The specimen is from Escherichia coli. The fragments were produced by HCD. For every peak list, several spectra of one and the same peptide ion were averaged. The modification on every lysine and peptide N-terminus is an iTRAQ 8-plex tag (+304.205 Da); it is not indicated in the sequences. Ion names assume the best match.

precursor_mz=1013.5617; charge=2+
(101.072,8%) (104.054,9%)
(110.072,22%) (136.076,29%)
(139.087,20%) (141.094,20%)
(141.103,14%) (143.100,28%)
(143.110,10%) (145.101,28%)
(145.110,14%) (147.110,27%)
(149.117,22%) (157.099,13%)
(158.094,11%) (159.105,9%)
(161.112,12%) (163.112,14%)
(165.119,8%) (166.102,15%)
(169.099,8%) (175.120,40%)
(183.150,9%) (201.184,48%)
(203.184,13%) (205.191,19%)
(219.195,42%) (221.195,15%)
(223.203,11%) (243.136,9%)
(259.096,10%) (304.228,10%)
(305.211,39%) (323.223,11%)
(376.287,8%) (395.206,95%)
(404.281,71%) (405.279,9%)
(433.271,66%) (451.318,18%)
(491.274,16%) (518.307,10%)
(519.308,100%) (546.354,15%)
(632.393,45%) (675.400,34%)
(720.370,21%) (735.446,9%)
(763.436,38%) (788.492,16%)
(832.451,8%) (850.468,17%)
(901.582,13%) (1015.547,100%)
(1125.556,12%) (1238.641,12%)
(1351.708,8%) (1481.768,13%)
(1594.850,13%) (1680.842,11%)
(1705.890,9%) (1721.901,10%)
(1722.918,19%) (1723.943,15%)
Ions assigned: y1 = 175.12 | y3 = 395.21 | y6 = 720.37 | y9 = 1125.56 | y10 = 1238.64 | y11 = 1351.71 | b1 = 433.27 | b2 = 546.35 | b3 = 675.40 | b4 = 788.49 | b5 = 901.58 | y1-NH3 = 158.09 | a1 = 405.28 | immonium Q = 101.07 | immonium Y = 136.08 | whole tag = 305.21
Rank 1: QIEILYIEPIDGYR, very high, 99%
Modified residues: only the fixed ones
Explained intensity: 30%
Protein: Glucans biosynthesis protein D (mdoD, P40120)
Order not shown by the fragments: Y6-E8, P9-D11, G12-Y13